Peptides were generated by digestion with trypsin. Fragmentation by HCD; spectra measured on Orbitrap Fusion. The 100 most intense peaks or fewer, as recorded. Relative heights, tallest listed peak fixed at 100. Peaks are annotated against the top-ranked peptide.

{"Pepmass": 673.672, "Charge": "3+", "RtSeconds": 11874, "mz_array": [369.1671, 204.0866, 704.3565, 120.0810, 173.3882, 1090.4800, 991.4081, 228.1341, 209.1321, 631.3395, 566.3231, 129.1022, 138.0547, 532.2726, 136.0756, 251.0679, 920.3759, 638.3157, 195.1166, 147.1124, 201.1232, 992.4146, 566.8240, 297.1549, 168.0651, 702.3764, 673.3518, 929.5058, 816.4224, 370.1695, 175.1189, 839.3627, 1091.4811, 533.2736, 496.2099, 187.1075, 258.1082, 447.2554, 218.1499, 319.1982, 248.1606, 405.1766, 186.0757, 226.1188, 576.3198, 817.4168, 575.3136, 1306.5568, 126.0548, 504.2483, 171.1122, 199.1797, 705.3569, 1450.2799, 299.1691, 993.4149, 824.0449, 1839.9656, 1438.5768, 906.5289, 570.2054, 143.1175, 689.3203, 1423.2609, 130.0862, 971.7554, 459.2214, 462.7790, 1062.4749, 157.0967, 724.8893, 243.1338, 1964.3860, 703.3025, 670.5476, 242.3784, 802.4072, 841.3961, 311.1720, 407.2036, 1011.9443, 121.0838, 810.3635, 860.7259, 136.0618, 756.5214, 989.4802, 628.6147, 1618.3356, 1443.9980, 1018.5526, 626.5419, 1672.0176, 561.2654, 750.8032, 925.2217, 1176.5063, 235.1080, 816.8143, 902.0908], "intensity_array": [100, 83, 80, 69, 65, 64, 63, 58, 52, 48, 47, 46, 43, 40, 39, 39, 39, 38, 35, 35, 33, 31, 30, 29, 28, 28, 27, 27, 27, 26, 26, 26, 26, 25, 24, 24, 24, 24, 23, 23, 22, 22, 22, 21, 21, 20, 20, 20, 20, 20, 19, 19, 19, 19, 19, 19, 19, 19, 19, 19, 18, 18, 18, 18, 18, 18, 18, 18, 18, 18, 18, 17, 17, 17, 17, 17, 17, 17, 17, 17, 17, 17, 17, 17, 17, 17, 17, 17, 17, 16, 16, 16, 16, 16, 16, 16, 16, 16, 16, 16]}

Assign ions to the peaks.
147.1124 [y1+ +K], 218.1499 [y2+ +A], 319.1982 [y3+ +T], 447.2554 [y5+ +GA], 575.3136 [y6+ +Q], 704.3565 [y7+ +E], 989.4802 [y10+ +DAV], 258.1082 [b3+ +AAD], 405.1766 [b4+ +F], 504.2483 [b5+ +V], 689.3203 [b7+ +QG], 802.4072 [b8+ +L], 129.1022 [y1-H2O+], 130.0862 [y1-NH3+], 201.1232 [y2-NH3+], 187.1075 [y4-NH3++], 120.0810 [Imm-F], 121.0838 [Imm-F iso1], 705.3569 [y7+ iso1]

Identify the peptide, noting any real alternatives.
AADFVQGLIDDAVEQGATAK
Assignment confidence: very high

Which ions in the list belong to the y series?
y1, y2, y3, y5, y6, y7 and y10.

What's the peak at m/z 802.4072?
The ion observed at m/z 802.4072 is b8+. It represents the first 8 residues (AADFVQGL), charge 1+.